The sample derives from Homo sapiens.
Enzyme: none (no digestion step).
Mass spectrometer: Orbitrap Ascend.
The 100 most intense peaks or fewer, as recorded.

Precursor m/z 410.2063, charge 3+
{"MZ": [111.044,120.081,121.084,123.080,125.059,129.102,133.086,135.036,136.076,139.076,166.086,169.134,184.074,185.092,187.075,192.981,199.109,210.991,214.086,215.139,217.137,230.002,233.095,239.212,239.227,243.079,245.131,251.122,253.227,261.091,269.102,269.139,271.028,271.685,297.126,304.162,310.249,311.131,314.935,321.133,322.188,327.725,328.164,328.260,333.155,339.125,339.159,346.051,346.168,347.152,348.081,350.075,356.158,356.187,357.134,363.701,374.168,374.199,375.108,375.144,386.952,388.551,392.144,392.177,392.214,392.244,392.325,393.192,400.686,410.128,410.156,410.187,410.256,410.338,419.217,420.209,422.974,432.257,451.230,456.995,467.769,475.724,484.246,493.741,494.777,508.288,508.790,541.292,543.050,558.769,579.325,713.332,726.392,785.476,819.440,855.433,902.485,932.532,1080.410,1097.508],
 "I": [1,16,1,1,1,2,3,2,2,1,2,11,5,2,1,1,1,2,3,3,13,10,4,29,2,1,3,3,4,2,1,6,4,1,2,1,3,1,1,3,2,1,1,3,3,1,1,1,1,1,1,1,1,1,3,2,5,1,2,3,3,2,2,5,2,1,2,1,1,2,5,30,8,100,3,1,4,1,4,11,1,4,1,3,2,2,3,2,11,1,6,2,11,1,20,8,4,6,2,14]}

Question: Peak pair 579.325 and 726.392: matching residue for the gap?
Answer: The gap comes to 147.067. The residue that fits is phenylalanine (F), residue mass 147.068.

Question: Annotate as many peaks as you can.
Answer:
120.081 Imm-F
121.084 Imm-F iso1
166.086 y1+
215.139 a2+
322.188 y2+
363.701 y5++
419.217 y6-H2O++
451.230 y3+
493.741 y7++
579.325 y4+
726.392 y5+
855.433 y6+
1097.508 y8-H2O+

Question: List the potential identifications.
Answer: LEMEFKERF
Confidence in the match: 99%